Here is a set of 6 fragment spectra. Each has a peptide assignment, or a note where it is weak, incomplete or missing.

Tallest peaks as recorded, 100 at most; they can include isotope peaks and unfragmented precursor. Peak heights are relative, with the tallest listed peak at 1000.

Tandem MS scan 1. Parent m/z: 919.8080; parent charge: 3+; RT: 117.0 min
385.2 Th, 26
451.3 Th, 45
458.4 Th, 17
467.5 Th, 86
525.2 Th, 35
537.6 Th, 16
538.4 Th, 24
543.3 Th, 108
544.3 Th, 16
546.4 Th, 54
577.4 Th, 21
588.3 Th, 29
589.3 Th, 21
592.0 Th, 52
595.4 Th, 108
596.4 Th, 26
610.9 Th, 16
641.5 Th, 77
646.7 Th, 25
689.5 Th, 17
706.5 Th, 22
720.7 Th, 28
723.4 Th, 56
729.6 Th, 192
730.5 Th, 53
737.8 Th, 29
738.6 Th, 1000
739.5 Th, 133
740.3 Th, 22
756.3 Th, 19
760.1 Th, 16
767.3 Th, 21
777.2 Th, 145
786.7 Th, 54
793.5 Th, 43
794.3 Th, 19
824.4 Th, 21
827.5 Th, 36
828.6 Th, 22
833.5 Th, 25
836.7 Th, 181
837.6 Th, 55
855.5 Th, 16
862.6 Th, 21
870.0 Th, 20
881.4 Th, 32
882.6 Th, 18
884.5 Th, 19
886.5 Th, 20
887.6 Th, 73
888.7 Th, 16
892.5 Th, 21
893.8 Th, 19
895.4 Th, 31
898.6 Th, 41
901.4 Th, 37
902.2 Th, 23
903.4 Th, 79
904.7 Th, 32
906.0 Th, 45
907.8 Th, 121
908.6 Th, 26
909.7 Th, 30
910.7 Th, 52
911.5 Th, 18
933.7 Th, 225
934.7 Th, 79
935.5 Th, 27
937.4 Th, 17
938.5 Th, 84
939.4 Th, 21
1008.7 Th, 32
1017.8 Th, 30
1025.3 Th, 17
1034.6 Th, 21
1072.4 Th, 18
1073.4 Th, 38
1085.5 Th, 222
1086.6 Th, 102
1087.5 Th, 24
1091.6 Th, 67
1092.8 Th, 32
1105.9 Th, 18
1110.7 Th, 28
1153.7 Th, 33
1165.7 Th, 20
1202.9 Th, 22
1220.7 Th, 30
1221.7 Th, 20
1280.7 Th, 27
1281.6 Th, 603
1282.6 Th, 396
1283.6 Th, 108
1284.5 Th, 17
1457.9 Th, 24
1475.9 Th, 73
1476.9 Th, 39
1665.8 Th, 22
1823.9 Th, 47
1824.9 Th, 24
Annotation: y1 +K[TMTpro] (451.3) | y2 +S (538.4) | y3 +G (595.4) | y4 +Q (723.4) | y6 +PI (933.7) | y6(2+) (467.5) | y7 +T (1034.6) | y8(2+) +G (546.4) | y9 +E (1220.7) | y12 +PSA (1475.9) | y12(2+) (738.6) | b6 (938.5) | b7 +F (1085.5) | b7(2+) (543.3) | b9 +PV (1281.6) | b13 (1665.8) | b13(2+) (833.5) | b15 +GT (1823.9) | b20(2+) (1153.7) | y3-H2O (577.4) | y12-H2O(2+) (729.6) | b13-H2O(2+) (824.4) | b15-H2O(2+) (903.4) | y14(2+) or y5 (836.7) | y3 M+1 (596.4) | y6 M+1 (934.7) | b6 M+1 (939.4) | b7 M+1 (1086.6) | y9 M+1 (1221.7) | b9 M+1 (1282.6) | y12 M+1 (1476.9) | b15 M+1 (1824.9)
Peptide call: [TMTpro]-AAEC[Carbamidomethyl]SDFPVPSAEGTPIQGSK[TMTpro] as its M+1 isotope [90%]
Chemical formula: C107[13C]14H192N26[15N]4O40S; Intensity explained: 63%; Residues whose order the peaks leave open: A1-D6, P8-V9, P10-A12, P16-I17

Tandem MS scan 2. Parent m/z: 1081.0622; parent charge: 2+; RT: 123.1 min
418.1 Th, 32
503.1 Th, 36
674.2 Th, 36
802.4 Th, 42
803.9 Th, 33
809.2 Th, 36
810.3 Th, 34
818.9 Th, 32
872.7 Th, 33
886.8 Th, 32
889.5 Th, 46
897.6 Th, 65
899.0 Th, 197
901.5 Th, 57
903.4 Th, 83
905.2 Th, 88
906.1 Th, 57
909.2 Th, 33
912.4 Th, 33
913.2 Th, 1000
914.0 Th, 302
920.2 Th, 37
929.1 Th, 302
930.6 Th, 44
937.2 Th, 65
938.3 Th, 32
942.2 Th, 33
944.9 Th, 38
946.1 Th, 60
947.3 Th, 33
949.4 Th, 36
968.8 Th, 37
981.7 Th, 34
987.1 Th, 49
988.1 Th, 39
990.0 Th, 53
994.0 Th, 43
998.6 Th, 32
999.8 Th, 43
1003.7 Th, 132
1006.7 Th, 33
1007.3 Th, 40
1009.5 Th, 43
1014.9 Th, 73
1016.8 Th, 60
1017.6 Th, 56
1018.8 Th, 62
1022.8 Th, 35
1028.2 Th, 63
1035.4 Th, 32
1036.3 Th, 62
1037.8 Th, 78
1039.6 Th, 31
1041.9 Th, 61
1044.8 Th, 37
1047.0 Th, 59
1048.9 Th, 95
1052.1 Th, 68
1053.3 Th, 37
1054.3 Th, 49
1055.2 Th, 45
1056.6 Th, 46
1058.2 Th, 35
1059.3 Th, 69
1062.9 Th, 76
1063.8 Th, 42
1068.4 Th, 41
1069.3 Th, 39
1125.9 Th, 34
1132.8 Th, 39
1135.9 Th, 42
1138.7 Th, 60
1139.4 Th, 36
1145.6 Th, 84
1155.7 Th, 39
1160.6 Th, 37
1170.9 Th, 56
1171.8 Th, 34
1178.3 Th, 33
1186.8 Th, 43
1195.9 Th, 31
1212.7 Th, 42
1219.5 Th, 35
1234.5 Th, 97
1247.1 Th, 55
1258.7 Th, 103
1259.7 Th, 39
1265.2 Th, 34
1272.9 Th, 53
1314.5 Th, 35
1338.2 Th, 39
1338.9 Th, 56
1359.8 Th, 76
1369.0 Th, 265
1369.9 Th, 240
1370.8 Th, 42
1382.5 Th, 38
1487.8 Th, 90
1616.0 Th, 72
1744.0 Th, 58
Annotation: y4 (418.1) | y6 +QQ (674.2) | y7 +Q (802.4) | y8 +T (903.4) | b5 (889.5) | b6 +Q (1017.6) | b7 +Q (1145.6) | b8 +L (1258.7) | b9 +T (1359.8) | b10 +Q (1487.8) | b11 +Q (1616.0) | b12 +Q (1744.0) | b8 M+1 (1259.7)
Peptide call: [TMTpro]-VEIDQQQLTQQQLN[Deamidated]GN [75%]; or [TMTpro]-VEIDQQQLTQQQLNGN[Deamidated] [10%]
Too few site-determining ions to place the modification firmly.

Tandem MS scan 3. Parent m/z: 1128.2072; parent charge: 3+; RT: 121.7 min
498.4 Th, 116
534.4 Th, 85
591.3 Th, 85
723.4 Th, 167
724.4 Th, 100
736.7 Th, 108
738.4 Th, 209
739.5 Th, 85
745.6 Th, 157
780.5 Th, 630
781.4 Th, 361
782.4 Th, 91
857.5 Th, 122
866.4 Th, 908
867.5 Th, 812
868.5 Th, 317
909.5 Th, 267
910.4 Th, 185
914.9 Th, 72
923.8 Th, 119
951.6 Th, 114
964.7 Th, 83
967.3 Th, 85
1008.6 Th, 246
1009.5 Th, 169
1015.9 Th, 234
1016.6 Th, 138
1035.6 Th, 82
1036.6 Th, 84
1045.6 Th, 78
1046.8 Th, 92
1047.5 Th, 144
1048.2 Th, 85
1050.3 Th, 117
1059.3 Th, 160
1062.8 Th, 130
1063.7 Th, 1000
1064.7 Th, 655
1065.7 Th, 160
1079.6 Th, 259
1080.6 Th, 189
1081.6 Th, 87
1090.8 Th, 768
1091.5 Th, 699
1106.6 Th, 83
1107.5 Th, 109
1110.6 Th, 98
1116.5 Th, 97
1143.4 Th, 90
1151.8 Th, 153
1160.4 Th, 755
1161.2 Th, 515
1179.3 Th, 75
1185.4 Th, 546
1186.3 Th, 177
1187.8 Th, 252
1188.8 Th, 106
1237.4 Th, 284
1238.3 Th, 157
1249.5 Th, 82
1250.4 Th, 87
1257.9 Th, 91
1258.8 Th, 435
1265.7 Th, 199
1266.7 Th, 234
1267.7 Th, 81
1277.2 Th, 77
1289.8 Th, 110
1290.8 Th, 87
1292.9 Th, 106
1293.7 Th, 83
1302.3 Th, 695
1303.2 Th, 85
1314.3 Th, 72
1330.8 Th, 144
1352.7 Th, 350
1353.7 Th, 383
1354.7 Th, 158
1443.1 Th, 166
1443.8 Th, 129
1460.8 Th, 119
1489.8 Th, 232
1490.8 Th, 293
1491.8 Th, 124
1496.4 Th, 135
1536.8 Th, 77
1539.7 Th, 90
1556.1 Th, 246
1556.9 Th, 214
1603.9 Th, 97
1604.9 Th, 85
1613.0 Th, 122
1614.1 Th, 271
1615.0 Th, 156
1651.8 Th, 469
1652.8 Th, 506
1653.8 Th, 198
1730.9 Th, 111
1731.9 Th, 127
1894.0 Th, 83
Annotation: y4 (498.4) | y6 +PQ[Deamidated] (724.4) | y7 +G (781.4) | y9 +VE (1009.5) | y10 +A (1080.6) | y11 +W (1266.7) | y12 +S (1353.7) | y13 +H (1490.8) | y14 +I (1603.9) | y16(2+) +GA (866.4) | y19(2+) +C[Carbamidomethyl]SD (1047.5) | y21(2+) +PE (1160.4) | y23(2+) +PV (1258.8) | y27(2+) (1460.8) | y28(2+) +A (1496.4) | b3 +[TMTpro]-SAA (534.4) | b4 +G (591.3) | b5 +F (738.4) | b7 +EP (964.7) | b8 +V (1063.7) | b10 +PE (1289.8) | b12 +C[Carbamidomethyl]S (1536.8) | b13 +D (1651.8) | b18(2+) (1059.3) | b20(2+) +WA (1187.8) | b21(2+) +V (1237.4) | b25(2+) (1443.1) | y17-H2O(2+) (914.9) | y24-H2O(2+) (1314.3) | b8-H2O (1045.6) | b18-H2O(2+) (1050.3) | a8 (1035.6) | b5 M+1 (739.5) | y7 M+1 (782.4) | b8 M+1 (1064.7) | y10 M+1 (1081.6) | y11 M+1 (1267.7) | b10 M+1 (1290.8) | y12 M+1 (1354.7) | b13 M+1 (1652.8)
Peptide call: [TMTpro]-SAAGFEPVPEC[Carbamidomethyl]SDGAIHSWAVEGPQ[Deamidated]PEPR [65%]

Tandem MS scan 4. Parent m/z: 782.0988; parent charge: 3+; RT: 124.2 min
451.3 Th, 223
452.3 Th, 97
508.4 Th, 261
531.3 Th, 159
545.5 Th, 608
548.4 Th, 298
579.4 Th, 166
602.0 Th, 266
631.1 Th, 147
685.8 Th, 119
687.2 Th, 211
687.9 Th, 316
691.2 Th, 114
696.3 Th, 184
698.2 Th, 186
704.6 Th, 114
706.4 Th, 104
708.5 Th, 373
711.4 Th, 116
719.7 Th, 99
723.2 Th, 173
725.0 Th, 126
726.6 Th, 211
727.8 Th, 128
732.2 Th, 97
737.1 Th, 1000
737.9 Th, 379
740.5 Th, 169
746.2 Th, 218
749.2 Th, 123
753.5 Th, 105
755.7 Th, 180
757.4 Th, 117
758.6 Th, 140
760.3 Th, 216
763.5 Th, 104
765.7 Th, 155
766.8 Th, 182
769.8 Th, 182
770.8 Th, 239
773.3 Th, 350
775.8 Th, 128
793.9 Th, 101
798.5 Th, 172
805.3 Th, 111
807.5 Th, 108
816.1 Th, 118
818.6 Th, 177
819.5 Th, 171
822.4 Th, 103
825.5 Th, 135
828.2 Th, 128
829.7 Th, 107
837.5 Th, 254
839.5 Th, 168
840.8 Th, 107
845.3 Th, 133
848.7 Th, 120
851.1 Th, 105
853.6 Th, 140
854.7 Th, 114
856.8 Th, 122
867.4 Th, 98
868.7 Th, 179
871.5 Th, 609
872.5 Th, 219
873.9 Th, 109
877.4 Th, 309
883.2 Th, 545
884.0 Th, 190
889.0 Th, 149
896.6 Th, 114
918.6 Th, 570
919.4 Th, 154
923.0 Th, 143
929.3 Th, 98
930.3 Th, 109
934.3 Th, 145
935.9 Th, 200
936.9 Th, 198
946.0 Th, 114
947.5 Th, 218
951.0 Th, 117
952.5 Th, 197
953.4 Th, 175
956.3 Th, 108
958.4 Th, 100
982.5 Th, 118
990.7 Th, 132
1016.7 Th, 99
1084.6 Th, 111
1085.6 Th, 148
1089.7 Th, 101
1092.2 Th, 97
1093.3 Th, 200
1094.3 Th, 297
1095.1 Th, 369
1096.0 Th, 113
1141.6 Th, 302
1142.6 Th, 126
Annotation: y1 +K[TMTpro] (451.3) | y2 +G (508.4) | y3 +A (579.4) | y4 +E (708.5) | y5 +Y (871.5) | y7 +NV (1084.6) | y8 +G (1141.6) | b3 +[TMTpro]-QMF (711.4) | b4 +Q (839.5) | b6 +LH (1089.7) | b6(2+) (545.5) | b7(2+) +I (602.0) | b10(2+) +GNV (737.1) | b11(2+) +Y (818.6) | b12(2+) +E (883.2) | b13(2+) +A (918.6) | b4-NH3 (822.4) | y5 M+1 (872.5) | y8 M+1 (1142.6)
Peptide call: [TMTpro]-QMFQLHIGNVYEAGK[TMTpro] as its M+1 isotope [90%]; or [TMTpro]-QMFQLHIGN[Deamidated]VYEAGK[TMTpro] [5%]
The extra dalton could be deamidation or an isotope peak.
Chemical formula: C94[13C]14H169N23[15N]4O28S; Intensity explained: 32%; Residues whose order the peaks leave open: Q1-F3, L5-H6, N9-V10

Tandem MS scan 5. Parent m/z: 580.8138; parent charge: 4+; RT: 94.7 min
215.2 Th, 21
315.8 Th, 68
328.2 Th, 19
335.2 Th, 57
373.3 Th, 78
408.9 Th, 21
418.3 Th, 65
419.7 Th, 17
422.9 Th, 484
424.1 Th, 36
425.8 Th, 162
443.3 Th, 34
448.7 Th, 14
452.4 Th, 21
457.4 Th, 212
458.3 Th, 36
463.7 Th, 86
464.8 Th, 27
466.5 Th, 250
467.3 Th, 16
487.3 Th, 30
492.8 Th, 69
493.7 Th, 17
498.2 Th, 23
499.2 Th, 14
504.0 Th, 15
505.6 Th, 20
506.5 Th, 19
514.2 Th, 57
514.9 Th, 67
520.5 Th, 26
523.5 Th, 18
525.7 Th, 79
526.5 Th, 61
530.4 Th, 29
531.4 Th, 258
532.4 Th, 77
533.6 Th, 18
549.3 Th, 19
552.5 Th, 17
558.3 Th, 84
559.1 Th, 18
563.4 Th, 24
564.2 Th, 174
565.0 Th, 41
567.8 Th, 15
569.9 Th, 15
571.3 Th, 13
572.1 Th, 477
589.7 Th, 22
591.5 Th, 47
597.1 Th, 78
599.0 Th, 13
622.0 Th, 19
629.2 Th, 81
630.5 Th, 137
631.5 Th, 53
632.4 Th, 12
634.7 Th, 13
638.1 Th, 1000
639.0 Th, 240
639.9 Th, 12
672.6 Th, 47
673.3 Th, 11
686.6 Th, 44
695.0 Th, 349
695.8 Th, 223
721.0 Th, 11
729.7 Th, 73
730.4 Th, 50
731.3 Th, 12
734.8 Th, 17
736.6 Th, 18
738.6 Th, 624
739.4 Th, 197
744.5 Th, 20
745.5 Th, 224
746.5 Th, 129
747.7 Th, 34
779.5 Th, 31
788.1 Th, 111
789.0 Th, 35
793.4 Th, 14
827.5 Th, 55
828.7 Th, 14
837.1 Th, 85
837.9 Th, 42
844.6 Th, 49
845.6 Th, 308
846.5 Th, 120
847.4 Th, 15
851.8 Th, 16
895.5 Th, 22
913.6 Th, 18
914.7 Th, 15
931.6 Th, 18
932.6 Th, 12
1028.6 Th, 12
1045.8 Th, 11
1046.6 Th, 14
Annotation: y10(2+) (638.1) | y10(3+) (425.8) | y11(2+) +N (695.0) | y11(3+) (463.7) | y12(2+) +S (738.6) | y13(2+) +V (788.1) | y14(2+) +D (845.6) | y14(3+) (564.2) | b1 +[TMTpro]-I (418.3) | b2 +L (531.4) | b3 +V (630.5) | b4 +D (745.5) | b5 +V (844.6) | b5(2+) (422.9) | b6(2+) +S (466.5) | b8(2+) +NP (572.1) | b2 M+1 (532.4) | b3 M+1 (631.5) | b4 M+1 (746.5)
Peptide call: [TMTpro]-ILVDVSNPTEQEHLQHR as its M+1 isotope [65%]; or [TMTpro]-ILVDVSNPTEQEHLQ[Deamidated]HR [10%]; or [TMTpro]-ILVDVSNPTEQ[Deamidated]EHLQHR [10%]

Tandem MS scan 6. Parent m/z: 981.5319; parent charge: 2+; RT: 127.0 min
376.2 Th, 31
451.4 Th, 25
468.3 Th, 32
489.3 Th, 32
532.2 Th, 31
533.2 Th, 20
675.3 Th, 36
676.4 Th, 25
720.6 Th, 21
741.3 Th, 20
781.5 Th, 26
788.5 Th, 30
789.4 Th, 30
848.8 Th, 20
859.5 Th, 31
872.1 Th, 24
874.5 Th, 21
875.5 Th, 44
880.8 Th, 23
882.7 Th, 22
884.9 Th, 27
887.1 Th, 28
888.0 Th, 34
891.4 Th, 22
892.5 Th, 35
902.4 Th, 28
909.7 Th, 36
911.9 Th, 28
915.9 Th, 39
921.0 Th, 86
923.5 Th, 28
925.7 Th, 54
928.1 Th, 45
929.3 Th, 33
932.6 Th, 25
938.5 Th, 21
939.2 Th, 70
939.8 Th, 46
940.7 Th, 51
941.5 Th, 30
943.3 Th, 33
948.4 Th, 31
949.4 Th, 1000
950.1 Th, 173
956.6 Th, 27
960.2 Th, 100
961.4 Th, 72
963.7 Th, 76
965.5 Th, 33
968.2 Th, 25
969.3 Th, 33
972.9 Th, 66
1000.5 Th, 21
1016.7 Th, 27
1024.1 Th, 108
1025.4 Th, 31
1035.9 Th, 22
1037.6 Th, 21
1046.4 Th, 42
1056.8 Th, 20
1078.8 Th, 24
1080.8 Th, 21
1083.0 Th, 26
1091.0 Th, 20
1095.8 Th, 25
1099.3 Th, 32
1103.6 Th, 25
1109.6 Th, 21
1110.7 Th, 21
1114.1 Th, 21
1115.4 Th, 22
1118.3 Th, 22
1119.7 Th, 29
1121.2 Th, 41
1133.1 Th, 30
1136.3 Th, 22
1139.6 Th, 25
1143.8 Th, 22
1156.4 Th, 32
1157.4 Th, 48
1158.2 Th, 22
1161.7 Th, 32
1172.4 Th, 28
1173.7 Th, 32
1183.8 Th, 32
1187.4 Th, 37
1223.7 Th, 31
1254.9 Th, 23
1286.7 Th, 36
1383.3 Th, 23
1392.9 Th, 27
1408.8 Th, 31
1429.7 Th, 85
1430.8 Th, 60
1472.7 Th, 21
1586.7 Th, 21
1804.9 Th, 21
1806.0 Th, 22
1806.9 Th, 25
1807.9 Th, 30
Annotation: y4 (532.2) | y11 (1286.7) | y12 +W (1472.7) | b1 +[TMTpro]-A (376.2) | b2 +L (489.3) | b3 +W (675.3) | b4 +L (788.5) | b10 (1429.7) | b10 M+1 (1430.8)
Peptide call: [TMTpro]-ALWLAENQAQPM[Oxidation]LR as its M+1 isotope [40%]

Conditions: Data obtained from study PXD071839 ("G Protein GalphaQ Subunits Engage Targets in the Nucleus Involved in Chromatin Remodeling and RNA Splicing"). The analysed material came from Homo sapiens. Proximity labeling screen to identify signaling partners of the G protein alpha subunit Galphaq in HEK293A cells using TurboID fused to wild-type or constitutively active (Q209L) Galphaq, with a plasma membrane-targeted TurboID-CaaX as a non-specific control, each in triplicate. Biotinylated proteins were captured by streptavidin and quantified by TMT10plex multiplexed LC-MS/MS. Sample details: strain: HEK293A; material: cells; extract: streptavidin pulldown of biotinylated proteins; multiplexed conditions: Galphaq(Q209L)-TurboID, Galphaq(wild type)-TurboID, TurboID-CaaX control. Digestion of the proteins employed trypsin. MS instrument: Orbitrap Fusion | fragmentation: CID. Fragment tolerance: 0.5 m/z.